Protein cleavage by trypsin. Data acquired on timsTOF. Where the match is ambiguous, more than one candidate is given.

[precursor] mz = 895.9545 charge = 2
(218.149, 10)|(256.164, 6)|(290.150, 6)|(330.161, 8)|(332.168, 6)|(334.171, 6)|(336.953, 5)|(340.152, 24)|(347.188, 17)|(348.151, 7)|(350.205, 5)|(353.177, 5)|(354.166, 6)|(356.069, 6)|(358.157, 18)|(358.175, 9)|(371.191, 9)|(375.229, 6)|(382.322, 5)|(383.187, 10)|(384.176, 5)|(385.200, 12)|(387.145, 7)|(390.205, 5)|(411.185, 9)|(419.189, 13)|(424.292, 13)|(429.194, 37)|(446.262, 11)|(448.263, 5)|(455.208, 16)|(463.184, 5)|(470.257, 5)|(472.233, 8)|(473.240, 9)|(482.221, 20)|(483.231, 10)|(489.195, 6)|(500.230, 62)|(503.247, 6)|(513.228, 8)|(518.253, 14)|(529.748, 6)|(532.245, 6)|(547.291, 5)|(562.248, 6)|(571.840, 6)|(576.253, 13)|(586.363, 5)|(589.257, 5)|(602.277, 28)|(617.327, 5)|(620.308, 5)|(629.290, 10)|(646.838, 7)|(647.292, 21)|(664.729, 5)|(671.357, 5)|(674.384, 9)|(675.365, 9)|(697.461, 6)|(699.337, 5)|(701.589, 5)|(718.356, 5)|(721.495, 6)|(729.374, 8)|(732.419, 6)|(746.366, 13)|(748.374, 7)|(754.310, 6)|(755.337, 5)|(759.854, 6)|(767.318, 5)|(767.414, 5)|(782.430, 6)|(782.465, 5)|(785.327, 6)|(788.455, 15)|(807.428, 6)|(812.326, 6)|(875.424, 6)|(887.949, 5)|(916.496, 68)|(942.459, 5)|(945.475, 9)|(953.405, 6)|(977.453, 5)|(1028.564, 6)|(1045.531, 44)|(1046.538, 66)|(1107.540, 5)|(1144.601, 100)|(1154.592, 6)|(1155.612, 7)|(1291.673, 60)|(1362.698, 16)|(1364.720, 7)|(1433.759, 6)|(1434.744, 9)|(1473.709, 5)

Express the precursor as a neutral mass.
The m/z less the proton mass (1.00728), all multiplied by 2, is 1789.894 Da.

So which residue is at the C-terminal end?
K, that is, lysine.

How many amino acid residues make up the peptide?
It has 16 residues.

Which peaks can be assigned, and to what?
y2 +AK at 218.149 | y3 +E at 347.188 | y4 +V at 446.262 | y6 +EV at 674.384 | y8 +EL at 916.496 | y9 +E at 1045.531 | y10 +V at 1144.601 | y11 +F at 1291.673 | y12 +A at 1362.698 | y13 +A at 1433.759 | b3 +EDL at 358.157 | b4 +A at 429.194 | b5 +A at 500.230 | b6 +F at 647.292 | b7 +V at 746.366 | b8 +E at 875.424 | b3-H2O at 340.152 | b4-H2O at 411.185 | b5-H2O at 482.221 | b6-H2O at 629.290 | a3 at 330.161 | a5 at 472.233 | int(LAA) at 256.164 | int(AAF) at 290.150 | int(DLAA) at 371.191

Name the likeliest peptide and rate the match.
EDLAAFVEELEVVEAK - confident

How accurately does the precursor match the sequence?
Taking 895.9566 as the calculated m/z, the error equals -2.3 ppm.

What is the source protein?
DNA topoisomerase 2 (TOP2A, F1MDU7), residues 1169 to 1184.

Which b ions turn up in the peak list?
b3, b4, b5, b6, b7 and b8.

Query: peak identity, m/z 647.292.
m/z 647.292: b6, the first 6 residues (EDLAAF), charge 1+.